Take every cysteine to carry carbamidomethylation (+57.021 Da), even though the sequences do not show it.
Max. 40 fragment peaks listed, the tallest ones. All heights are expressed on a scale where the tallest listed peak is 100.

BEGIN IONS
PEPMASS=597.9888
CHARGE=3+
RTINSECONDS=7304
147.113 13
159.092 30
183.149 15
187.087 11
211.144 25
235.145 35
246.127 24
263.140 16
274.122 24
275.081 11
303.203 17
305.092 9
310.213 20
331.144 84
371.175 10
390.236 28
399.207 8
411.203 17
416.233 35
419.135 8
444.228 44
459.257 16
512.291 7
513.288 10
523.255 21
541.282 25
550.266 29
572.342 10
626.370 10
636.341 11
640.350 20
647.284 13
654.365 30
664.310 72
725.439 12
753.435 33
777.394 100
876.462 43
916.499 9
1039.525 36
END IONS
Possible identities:
#1 CLGIPLVYVLNCSGVK [almost certain]
Modifications: only the fixed ones
Error: +1.3 ppm
Share of listed intensity explained: 85%
Bonds covered: 13 of 15
Species: Fusobacterium nucleatum
Neutral mass: 1790.945 Da
Order not fixed by the main ion series: C1-L2, G14-V15
Annotated peaks: y(1) 147.113 | y(3) 303.203 | y(4) 390.236 | y(5) 550.266 | y(6) 664.310 | y(7) 777.394 | y(8) 876.462 | y(9) 1039.525 | b(2) 274.122 | b(3) 331.144 | b(4) 444.228 | b(5) 541.282 | b(6) 654.365 | b(7) 753.435 | b(8) 916.499 | y(6)-NH3 647.284 | a(2) 246.127 | a(4) 416.233 | a(5) 513.288 | a(6) 626.370 | a(7) 725.439 | int IP-CO 183.149 | int IP 211.144 | int VY-CO 235.145 | int VY 263.140 | int NC 275.081 | int CSG 305.092 | int PLV 310.213 | int NCSG 419.135 | int PLVYV 572.342

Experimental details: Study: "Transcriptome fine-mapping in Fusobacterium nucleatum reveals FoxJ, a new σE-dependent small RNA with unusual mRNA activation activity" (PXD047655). organism=Fusobacterium nucleatum subsp. nucleatum ATCC 23726. Sample details: strain: ATCC 23726; material: cells; genome: NZ_CP028109.1. Digestion protease: trypsin. Instrument and fragmentation method: Orbitrap Fusion, HCD.